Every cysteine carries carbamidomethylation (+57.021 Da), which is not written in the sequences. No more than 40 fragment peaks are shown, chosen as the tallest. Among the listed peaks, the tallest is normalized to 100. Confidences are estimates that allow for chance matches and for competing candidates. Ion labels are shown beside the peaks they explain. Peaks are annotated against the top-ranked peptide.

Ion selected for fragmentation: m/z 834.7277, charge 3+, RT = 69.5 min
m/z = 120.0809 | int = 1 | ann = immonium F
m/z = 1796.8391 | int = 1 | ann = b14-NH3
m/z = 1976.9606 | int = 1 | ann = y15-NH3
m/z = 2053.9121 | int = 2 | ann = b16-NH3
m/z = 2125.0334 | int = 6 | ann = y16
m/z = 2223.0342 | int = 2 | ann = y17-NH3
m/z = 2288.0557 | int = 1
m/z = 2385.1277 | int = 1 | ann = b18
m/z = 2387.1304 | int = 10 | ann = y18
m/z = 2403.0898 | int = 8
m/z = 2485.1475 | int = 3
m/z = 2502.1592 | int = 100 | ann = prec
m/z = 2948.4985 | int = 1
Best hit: DFDMLRCMLGRVYRPCWQV
Confidence: 0.60
Competing matches: none of these (prob. 0.40)
Precursor neutral mass: 2501.161 Da

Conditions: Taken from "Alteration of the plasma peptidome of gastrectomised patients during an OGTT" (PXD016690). Organism of origin: Homo sapiens. Recorded for this sample: material: blood plasma; extract: acetonitrile precipitation and HLB solid-phase extraction (peptides). There was no protease digestion in this experiment. The experiment used Q Exactive as its mass spectrometer.